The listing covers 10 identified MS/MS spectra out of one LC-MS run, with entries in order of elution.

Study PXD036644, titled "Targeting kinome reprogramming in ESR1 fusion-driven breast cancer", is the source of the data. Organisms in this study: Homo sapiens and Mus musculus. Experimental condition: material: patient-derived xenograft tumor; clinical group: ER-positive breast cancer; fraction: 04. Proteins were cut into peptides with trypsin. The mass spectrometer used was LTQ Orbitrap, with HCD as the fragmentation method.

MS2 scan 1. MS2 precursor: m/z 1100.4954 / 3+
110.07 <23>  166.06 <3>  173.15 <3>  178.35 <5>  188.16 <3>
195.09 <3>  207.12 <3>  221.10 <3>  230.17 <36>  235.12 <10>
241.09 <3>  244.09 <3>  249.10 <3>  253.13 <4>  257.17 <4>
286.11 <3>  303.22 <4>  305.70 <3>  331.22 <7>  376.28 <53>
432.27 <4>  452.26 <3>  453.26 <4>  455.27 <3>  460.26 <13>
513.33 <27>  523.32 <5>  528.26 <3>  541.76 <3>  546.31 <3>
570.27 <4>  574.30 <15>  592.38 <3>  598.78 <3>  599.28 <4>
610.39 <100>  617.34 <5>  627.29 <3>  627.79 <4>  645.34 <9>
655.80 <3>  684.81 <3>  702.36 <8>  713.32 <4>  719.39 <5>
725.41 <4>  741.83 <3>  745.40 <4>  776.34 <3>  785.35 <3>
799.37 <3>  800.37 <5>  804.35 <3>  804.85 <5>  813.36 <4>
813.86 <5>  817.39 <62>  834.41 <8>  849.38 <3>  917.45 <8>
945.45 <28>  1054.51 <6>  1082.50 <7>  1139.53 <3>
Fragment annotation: 376.28 (y1), 513.33 (y2), 257.17 (y2 2+), 610.39 (y3), 305.70 (y3 2+), 725.41 (y4), 331.22 (b1), 460.26 (b2), 574.30 (b3), 645.34 (b4), 702.36 (b5), 817.39 (b6), 945.45 (b7), 1082.50 (b8), 541.76 (b8 2+), 1139.53 (b9), 570.27 (b9 2+), 598.78 (b10 2+), 627.29 (b11 2+), 655.80 (b12 2+), 813.36 (b17 2+), 592.38 (y3-H2O), 799.37 (b6-H2O), 800.37 (b6-NH3), 776.34 (b16-NH3 2+), 804.35 (b17-H2O 2+), 303.22 (a1), 432.27 (a2), 546.31 (a3), 617.34 (a4), 917.45 (a7), 1054.51 (a8), 195.09 (int. HG), 207.12 (int. PH-CO), 235.12 (int. PH), 244.09 (int. EN), 110.07 (immonium H), 230.17 (cleaved tag), 599.28 (b10 2+ isotope), 627.79 (b11 2+ isotope), 804.85 (b17-H2O 2+ isotope), 813.86 (b17 2+ isotope)
Proposed sequence: [+229.1629]-TENAGDQHGGGGGGGSGAAGGGGGENYDDPHK[+229.1629] selected as M+1
Probability: 98%

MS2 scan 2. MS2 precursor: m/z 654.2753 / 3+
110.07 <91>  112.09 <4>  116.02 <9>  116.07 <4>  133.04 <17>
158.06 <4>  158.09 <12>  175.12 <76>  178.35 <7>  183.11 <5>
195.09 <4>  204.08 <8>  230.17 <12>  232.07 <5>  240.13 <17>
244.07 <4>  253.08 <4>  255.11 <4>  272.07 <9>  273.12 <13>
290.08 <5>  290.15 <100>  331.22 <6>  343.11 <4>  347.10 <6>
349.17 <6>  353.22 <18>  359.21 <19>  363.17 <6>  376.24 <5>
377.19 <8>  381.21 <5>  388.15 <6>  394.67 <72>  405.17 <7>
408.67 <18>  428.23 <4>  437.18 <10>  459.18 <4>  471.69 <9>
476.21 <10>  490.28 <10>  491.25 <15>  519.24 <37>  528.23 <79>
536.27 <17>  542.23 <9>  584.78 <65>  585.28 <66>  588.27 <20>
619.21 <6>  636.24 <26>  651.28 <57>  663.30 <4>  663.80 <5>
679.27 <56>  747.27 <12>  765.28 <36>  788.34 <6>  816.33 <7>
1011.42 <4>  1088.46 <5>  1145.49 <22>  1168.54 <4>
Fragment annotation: 175.12 (y1), 290.15 (y2), 405.17 (y3), 476.21 (y4), 636.24 (y5), 765.28 (y6), 1088.46 (y9), 1145.49 (y10), 359.21 (b1), 519.24 (b2), 679.27 (b3), 816.33 (b4), 408.67 (b4 2+), 437.18 (b5 2+), 542.23 (b7 2+), 663.30 (b9 2+), 158.09 (y1-NH3), 273.12 (y2-NH3), 388.15 (y3-NH3), 459.18 (y4-NH3), 619.21 (y5-NH3), 747.27 (y6-H2O), 331.22 (a1), 491.25 (a2), 651.28 (a3), 788.34 (a4), 195.09 (int. HG), 204.08 (int. C[+57.0215]A-CO), 232.07 (int. C[+57.0215]A), 272.07 (int. EC[+57.0215]-H2O), 290.08 (int. EC[+57.0215]), 347.10 (int. C[+57.0215]AD), 381.21 (int. GD[-18.0106]LL), 110.07 (immonium H), 112.09 (immonium R-NH3), 133.04 (immonium C(cam)), 230.17 (cleaved tag), 663.80 (b9 2+ isotope)
Proposed sequence: [+229.1629]-EC[+57.0215]C[+57.0215]HGD[-18.0106]LLEC[+57.0215]ADDR
Probability: 85%

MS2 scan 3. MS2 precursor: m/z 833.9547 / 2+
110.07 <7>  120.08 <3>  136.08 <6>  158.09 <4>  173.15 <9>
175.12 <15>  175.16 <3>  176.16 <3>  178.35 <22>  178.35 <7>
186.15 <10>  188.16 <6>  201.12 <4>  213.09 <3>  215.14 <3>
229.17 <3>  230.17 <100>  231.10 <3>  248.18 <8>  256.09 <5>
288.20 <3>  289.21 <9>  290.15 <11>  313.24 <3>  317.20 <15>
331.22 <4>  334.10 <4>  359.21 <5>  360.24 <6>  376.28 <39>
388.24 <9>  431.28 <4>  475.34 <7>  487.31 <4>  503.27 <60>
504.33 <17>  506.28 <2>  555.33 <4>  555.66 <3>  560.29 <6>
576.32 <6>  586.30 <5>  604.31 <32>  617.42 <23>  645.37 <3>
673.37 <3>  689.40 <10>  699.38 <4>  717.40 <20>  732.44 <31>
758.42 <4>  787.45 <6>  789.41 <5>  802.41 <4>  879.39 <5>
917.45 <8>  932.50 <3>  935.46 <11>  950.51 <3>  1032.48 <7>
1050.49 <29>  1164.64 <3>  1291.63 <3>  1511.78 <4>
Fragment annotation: 376.28 (y1), 504.33 (y2), 617.42 (y3), 732.44 (y4), 950.51 (y5), 1164.64 (y7), 317.20 (b1), 388.24 (b2), 503.27 (b3), 604.31 (b4), 717.40 (b5), 935.46 (b6), 1050.49 (b7), 1291.63 (b9), 487.31 (y2-NH3), 932.50 (y5-H2O), 586.30 (b4-H2O), 699.38 (b5-H2O), 917.45 (b6-H2O), 1032.48 (b7-H2O), 289.21 (a1), 360.24 (a2), 576.32 (a4), 689.40 (a5), 215.14 (int. TL), 334.10 (int. W[+31.9898]D), 230.17 (cleaved tag)
Proposed sequence: [+229.1629]-SADTLW[+31.9898]DIQK[+229.1629]
Probability: 90%

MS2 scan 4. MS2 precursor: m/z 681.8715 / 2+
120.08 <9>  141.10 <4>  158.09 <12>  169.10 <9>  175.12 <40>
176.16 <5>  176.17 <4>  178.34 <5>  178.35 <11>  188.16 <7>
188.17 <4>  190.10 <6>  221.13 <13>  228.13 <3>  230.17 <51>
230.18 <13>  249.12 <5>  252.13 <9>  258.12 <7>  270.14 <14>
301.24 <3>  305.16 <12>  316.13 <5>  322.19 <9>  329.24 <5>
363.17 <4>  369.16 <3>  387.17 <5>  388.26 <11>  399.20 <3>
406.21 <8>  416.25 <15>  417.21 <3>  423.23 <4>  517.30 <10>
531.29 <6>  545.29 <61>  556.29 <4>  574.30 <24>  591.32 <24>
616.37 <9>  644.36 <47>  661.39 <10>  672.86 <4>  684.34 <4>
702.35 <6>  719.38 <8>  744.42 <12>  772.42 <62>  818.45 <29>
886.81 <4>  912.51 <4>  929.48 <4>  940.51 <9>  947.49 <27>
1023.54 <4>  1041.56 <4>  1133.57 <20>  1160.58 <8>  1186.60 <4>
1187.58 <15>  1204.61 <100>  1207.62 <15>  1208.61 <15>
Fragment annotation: 175.12 (y1), 322.19 (y2), 423.23 (y3), 591.32 (y5), 719.38 (y6), 818.45 (y7), 947.49 (y8), 416.25 (b1), 545.29 (b2), 644.36 (b3), 772.42 (b4), 940.51 (b6), 1041.56 (b7), 158.09 (y1-NH3), 305.16 (y2-NH3), 406.21 (y3-NH3), 574.30 (y5-NH3), 702.35 (y6-NH3), 929.48 (y8-H2O), 1023.54 (b7-H2O), 388.26 (a1), 517.30 (a2), 616.37 (a3), 744.42 (a4), 912.51 (a6), 672.86 (precursor-H2O 2+), 141.10 (int. PA-CO), 169.10 (int. PA), 221.13 (int. TF-CO), 228.13 (int. VQ), 249.12 (int. TF), 252.13 (int. PAT-H2O), 270.14 (int. PAT), 417.21 (int. PATF), 120.08 (immonium F), 230.17 (cleaved tag)
Proposed sequence: [+229.1629]-WEVQPATFR
Probability: 99%

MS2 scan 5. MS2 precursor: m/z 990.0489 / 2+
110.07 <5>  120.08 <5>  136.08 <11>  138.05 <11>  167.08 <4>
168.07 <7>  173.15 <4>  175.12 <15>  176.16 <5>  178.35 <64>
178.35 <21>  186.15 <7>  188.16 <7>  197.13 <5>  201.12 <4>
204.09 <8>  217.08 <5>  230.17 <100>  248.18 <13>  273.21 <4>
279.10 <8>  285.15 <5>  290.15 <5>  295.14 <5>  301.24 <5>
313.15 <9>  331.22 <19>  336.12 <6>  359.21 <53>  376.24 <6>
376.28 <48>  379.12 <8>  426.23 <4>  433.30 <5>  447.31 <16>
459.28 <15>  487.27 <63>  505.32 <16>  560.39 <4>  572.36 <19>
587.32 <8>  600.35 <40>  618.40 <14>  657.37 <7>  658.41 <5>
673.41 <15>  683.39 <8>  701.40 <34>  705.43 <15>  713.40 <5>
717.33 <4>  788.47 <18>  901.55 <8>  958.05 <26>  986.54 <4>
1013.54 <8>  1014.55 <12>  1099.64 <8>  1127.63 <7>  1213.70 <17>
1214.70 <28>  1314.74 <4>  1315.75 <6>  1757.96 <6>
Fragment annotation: 376.28 (y1), 505.32 (y2), 618.40 (y3), 705.43 (y4), 359.21 (b1), 487.27 (b2), 600.35 (b3), 701.40 (b4), 1013.54 (b7), 788.47 (y5-CH4SO), 901.55 (y6-CH4SO), 1213.70 (y9-CH4SO), 1314.74 (y10-CH4SO), 683.39 (b4-H2O), 331.22 (a1), 459.28 (a2), 572.36 (a3), 673.41 (a4), 295.14 (int. PSQ-H2O), 313.15 (int. PSQ), 426.23 (int. PSQI), 230.17 (cleaved tag), 1014.55 (b7 isotope), 1214.70 (y9-CH4SO isotope), 1315.75 (y10-CH4SO isotope)
Proposed sequence: [+229.1629]-EQLTPSQIM[+15.9949]SLEK[+229.1629] selected as M+1
Probability: 98%

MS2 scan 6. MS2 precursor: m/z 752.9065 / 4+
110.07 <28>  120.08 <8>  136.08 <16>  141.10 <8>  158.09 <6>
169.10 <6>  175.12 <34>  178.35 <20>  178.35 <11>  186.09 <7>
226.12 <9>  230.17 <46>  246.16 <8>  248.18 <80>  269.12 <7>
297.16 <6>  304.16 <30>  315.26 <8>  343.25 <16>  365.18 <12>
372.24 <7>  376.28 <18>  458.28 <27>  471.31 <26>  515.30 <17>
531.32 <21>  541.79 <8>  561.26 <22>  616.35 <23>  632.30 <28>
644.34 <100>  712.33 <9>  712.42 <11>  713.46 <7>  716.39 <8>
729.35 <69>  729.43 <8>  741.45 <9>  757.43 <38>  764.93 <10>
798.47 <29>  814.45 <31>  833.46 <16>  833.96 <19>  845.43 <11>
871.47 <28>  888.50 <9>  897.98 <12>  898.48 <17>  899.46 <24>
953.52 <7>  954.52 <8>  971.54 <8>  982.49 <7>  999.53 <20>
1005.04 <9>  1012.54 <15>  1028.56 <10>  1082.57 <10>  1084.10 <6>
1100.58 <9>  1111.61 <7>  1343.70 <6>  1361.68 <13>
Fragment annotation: 175.12 (y1), 246.16 (y2), 343.25 (b1), 458.28 (b2), 515.30 (b3), 644.34 (b4), 757.43 (b5), 814.45 (b6), 871.47 (b7), 999.53 (b8), 1100.58 (b9), 158.09 (y1-NH3), 1082.57 (b9-H2O), 315.26 (a1), 616.35 (a4), 729.43 (a5), 971.54 (a8), 226.12 (int. PAG), 297.16 (int. PAGA), 110.07 (immonium H), 230.17 (cleaved tag)
Proposed sequence: [+229.1629]-LDGELGGQTLEHSTVLGLPAGAEERAR selected as M+3
Probability: 90%

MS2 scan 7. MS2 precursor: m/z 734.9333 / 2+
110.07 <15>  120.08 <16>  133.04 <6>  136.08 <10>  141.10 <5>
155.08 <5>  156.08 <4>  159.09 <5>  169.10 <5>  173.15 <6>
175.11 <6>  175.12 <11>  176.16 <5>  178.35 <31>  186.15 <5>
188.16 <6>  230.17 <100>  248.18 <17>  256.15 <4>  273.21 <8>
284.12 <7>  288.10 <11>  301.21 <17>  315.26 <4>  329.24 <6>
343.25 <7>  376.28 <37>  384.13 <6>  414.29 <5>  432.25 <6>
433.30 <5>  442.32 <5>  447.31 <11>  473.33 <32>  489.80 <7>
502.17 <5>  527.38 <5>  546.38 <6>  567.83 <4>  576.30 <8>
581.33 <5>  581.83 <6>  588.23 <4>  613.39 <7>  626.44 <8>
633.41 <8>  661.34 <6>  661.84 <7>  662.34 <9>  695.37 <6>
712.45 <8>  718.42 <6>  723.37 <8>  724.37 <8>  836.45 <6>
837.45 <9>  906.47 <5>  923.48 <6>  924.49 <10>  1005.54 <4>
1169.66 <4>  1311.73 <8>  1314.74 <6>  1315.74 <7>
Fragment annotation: 376.28 (y1), 447.31 (y2), 546.38 (y3), 633.41 (y4), 301.21 (b1), 432.25 (b2), 576.30 (b4), 723.37 (b5), 836.45 (b6), 923.48 (b7), 273.21 (a1), 695.37 (a5), 120.08 (immonium F), 230.17 (cleaved tag)
Proposed sequence: [+229.1629]-AMGSFLSVAK[+229.1629]
Probability: 99%

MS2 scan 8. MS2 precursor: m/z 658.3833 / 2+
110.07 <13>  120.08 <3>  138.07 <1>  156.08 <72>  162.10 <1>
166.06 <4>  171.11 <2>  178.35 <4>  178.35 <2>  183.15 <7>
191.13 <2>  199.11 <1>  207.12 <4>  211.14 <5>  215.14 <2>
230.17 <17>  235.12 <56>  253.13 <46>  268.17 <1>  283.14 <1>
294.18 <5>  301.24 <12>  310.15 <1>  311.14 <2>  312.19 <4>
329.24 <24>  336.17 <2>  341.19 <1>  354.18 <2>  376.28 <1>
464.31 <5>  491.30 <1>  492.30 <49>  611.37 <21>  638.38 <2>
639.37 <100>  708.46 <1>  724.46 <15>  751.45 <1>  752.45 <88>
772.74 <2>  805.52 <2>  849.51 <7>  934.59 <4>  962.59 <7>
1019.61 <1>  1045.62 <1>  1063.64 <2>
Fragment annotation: 156.08 (y1), 253.13 (y2), 354.18 (y3), 329.24 (b1), 492.30 (b2), 639.37 (b3), 752.45 (b4), 849.51 (b5), 962.59 (b6), 1063.64 (b7), 138.07 (y1-H2O), 235.12 (y2-H2O), 336.17 (y3-H2O), 1045.62 (b7-H2O), 301.24 (a1), 464.31 (a2), 611.37 (a3), 724.46 (a4), 934.59 (a6), 171.11 (int. TP-CO), 183.15 (int. LP-CO), 199.11 (int. TP), 211.14 (int. LP), 215.14 (int. IT), 283.14 (int. YF-CO), 294.18 (int. PIT-H2O), 311.14 (int. YF), 312.19 (int. PIT), 110.07 (immonium H), 120.08 (immonium F), 230.17 (cleaved tag)
Proposed sequence: [+229.1629]-VYFLPITPH
Probability: 99%

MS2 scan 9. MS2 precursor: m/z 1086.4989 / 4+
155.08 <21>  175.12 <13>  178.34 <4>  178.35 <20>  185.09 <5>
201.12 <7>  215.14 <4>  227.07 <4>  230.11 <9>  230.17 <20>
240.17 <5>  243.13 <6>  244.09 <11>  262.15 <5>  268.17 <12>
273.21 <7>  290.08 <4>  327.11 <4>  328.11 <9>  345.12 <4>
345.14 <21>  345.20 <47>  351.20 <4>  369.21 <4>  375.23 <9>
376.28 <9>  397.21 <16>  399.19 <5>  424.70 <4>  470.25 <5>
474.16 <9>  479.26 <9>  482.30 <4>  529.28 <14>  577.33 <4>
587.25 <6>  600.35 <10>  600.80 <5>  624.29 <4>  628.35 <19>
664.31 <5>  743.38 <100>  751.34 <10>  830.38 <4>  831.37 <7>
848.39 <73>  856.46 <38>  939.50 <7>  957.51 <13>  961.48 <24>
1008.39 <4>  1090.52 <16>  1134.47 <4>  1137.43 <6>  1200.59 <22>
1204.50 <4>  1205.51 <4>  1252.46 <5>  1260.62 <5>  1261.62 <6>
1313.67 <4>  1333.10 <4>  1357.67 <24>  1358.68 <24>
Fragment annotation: 175.12 (y1), 262.15 (y2), 375.23 (y3), 664.31 (y5), 751.34 (y6), 848.39 (y7), 424.70 (y7 2+), 961.48 (y8), 1090.52 (y9), 1260.62 (y11), 1357.67 (y12), 345.20 (b1), 529.28 (b3), 628.35 (b4), 743.38 (b5), 856.46 (b6), 957.51 (b7), 1200.59 (b9), 1313.67 (b10), 830.38 (y7-H2O), 831.37 (y7-NH3), 939.50 (b7-H2O), 600.35 (a4), 155.08 (int. PG), 185.09 (int. PS), 201.12 (int. LS), 215.14 (int. IT), 230.11 (int. TQ), 243.13 (int. LE), 244.09 (int. QD), 268.17 (int. PGL), 290.08 (int. C[+57.0215]E), 327.11 (int. PSC[+57.0215]-H2O), 345.12 (int. PSC[+57.0215]), 345.14 (int. TQD), 397.21 (int. PGLE), 399.19 (int. PSVD), 474.16 (int. PSC[+57.0215]E), 587.25 (int. PSC[+57.0215]EL), 230.17 (cleaved tag), 1261.62 (y11 isotope), 1358.68 (y12 isotope)
Proposed sequence: [+229.1629]-DPSVDITQDLVDESEEERFDDM[+15.9949]SSPGLELPSC[+57.0215]ELSR selected as M+1
Probability: 90%
Close rivals: [+229.1629]-DPSVDITQDLVDESEEERFDDMSSP[+15.9949]GLELPSC[+57.0215]ELSR selected as M+1 10%

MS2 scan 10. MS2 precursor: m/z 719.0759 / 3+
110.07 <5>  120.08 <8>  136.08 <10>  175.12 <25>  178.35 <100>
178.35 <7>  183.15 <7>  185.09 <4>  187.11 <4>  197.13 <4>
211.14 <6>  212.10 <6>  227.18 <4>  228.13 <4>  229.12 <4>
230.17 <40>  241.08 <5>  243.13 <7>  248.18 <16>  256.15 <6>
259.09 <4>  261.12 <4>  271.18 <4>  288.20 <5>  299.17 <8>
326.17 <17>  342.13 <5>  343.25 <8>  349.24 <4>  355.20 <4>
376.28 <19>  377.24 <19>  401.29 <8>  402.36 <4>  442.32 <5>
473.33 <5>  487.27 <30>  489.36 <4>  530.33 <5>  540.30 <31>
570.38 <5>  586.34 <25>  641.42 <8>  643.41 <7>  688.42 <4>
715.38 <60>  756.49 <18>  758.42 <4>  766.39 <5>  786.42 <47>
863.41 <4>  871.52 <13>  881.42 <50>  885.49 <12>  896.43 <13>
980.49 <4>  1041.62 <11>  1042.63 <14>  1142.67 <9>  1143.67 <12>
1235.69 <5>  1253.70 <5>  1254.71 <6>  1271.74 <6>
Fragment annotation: 175.12 (y1), 288.20 (y2), 401.29 (y3), 530.33 (y4), 643.41 (y5), 756.49 (y6), 871.52 (y7), 1041.62 (y9), 1142.67 (y10), 487.27 (b3), 586.34 (b4), 715.38 (b5), 786.42 (b6), 885.49 (b7), 271.18 (y2-NH3), 1253.70 (y11-NH3), 758.42 (a6), 299.17 (int. AVQ), 230.17 (cleaved tag), 1143.67 (y10 isotope), 1254.71 (y11-NH3 isotope)
Proposed sequence: [+229.1629]-AADVEAVQTGLDLLEILR
Probability: 99%